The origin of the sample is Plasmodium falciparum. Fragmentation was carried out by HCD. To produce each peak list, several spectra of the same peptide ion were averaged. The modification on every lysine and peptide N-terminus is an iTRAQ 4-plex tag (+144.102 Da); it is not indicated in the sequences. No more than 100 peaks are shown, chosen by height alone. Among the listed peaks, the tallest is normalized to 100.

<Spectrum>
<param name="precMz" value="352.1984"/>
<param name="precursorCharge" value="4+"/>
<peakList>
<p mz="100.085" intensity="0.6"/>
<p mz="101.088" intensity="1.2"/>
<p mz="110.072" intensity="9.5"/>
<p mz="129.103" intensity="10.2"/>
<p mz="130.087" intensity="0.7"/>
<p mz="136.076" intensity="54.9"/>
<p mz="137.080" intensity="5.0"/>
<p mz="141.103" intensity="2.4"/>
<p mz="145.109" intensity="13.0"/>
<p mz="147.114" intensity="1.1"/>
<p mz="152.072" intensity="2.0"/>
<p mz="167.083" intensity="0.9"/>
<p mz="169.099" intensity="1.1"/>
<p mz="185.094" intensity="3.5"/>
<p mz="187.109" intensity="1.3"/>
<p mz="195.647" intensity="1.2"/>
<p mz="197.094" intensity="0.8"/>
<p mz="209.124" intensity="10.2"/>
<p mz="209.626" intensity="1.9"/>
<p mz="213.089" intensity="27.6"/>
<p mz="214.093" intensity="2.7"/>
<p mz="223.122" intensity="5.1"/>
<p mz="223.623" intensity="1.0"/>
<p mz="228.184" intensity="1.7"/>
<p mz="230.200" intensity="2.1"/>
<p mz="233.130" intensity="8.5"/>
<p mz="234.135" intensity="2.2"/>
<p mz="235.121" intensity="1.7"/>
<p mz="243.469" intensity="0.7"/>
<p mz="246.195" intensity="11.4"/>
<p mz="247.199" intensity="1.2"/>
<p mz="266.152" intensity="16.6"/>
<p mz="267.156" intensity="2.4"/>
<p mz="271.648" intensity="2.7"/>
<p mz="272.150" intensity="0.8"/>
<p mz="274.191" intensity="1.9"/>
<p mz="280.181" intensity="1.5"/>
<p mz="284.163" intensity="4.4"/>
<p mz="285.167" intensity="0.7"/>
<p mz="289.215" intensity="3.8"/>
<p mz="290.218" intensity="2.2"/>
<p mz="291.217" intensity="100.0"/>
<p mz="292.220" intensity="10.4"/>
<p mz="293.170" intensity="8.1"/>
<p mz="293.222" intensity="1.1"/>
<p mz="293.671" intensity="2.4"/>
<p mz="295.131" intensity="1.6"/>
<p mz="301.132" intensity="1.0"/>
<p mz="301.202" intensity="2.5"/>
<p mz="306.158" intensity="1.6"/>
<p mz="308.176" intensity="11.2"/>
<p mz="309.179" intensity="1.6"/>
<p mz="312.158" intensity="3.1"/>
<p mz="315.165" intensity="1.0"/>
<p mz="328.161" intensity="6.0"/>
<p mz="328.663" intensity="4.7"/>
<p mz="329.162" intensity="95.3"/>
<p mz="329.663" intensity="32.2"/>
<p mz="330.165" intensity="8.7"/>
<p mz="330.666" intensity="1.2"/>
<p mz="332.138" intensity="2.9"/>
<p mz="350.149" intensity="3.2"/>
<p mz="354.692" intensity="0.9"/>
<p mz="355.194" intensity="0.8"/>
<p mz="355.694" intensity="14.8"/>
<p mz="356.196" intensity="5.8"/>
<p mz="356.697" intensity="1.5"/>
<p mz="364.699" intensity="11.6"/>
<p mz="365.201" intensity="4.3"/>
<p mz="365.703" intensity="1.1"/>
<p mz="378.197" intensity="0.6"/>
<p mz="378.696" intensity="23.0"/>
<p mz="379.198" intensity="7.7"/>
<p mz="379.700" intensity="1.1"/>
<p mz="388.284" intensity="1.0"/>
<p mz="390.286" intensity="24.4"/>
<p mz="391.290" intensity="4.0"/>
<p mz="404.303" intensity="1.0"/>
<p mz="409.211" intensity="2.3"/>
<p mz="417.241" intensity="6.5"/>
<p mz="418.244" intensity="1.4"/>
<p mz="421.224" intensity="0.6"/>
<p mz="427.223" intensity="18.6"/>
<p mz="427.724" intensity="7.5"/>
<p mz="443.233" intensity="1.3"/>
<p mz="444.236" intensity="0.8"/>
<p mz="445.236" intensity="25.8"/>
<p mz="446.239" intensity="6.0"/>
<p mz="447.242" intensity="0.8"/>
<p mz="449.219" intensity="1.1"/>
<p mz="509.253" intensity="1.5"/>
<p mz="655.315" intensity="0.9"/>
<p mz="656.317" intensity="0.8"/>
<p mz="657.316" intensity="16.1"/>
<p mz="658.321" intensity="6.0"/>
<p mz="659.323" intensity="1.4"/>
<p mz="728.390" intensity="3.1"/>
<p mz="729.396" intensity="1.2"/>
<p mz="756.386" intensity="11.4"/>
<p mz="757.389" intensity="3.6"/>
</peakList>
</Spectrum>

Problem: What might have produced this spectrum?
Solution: YHPDVPYVK (99%)

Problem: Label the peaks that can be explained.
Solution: 110.072 = imm. H; 136.076 = imm. Y; 137.080 = imm. Y iso1; 145.109 = cleaved tag; 185.094 = internal-PD-CO; 195.647 = y2²⁺; 213.089 = internal-PD; 214.093 = internal-PD iso1; 223.122 = b2²⁺; 223.623 = b2²⁺ iso1; 235.121 = internal-HP; 271.648 = b3²⁺; 272.150 = b3²⁺ iso1; 274.191 = y1-NH3; 280.181 = a1; 291.217 = y1; 292.220 = y1 iso1; 293.222 = y1 iso2; 308.176 = b1; 309.179 = b1 iso1; 312.158 = internal-PDV; 329.162 = b4²⁺; 329.663 = b4²⁺ iso1; 330.165 = b4²⁺ iso2; 330.666 = b4²⁺ iso3; 350.149 = internal-HPD; 378.696 = b5²⁺; 379.198 = b5²⁺ iso1; 379.700 = b5²⁺ iso2; 390.286 = y2; 391.290 = y2 iso1; 409.211 = internal-PDVP; 417.241 = a2; 418.244 = a2 iso1; 427.223 = b6²⁺; 427.724 = b6²⁺ iso1; 445.236 = b2; 446.239 = b2 iso1; 447.242 = b2 iso2; 449.219 = internal-HPDV; 657.316 = b4; 658.321 = b4 iso1; 659.323 = b4 iso2; 728.390 = a5; 729.396 = a5 iso1; 756.386 = b5; 757.389 = b5 iso1

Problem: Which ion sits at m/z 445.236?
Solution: m/z 445.236 is labelled b2, which refers to the first 2 residues (YH), charge 1+.

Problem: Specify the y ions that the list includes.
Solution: y1 and y2.